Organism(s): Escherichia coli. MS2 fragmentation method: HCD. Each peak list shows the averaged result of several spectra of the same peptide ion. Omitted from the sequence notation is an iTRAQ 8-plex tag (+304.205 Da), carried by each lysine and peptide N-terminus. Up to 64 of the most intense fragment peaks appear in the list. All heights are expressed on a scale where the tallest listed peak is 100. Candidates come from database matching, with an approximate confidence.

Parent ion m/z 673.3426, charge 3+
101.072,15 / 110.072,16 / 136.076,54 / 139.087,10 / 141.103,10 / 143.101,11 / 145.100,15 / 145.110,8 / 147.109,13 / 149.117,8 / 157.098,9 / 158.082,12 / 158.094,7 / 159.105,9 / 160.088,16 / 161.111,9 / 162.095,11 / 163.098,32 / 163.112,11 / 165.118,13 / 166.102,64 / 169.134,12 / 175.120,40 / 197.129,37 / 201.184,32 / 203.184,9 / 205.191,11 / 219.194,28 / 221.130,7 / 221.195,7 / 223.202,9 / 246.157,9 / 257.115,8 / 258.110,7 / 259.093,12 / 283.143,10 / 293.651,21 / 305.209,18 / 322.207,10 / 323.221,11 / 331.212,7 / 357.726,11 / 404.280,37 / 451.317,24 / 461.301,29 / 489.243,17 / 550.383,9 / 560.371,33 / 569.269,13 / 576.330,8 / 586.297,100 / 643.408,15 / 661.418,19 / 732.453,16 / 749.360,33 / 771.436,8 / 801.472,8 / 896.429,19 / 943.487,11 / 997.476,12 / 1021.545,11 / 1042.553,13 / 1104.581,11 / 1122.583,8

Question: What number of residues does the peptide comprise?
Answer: 16 residues long.

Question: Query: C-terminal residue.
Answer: Arginine (R)

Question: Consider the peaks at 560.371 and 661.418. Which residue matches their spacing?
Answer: Taking the difference yields 101.047, in agreement with threonine (T), residue mass 101.048.

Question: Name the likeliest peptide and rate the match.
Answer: VGVTASSDTFYPGQER
Match probability: 99%
Not ruled out: n/a

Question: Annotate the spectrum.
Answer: {"imm(Q)": 101.072, "imm(Y)": 136.076, "int GV": 157.098, "y(1)-NH3": 158.094, "y(1)": 175.120, "int QE": 258.110, "int PGQ": 283.143, "y(5)++": 293.651, "whole tag": 305.209, "b(1)": 404.280, "b(2)": 461.301, "y(4)": 489.243, "b(3)": 560.371, "y(5)-NH3": 569.269, "y(5)": 586.297, "b(4)-H2O": 643.408, "b(4)": 661.418, "b(5)": 732.453, "y(6)": 749.360, "b(6)-H2O": 801.472, "y(7)": 896.429, "y(8)": 997.476, "b(8)": 1021.545, "b(9)-H2O": 1104.581, "b(9)": 1122.583}

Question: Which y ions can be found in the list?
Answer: y1, y4, y5, y6, y7 and y8.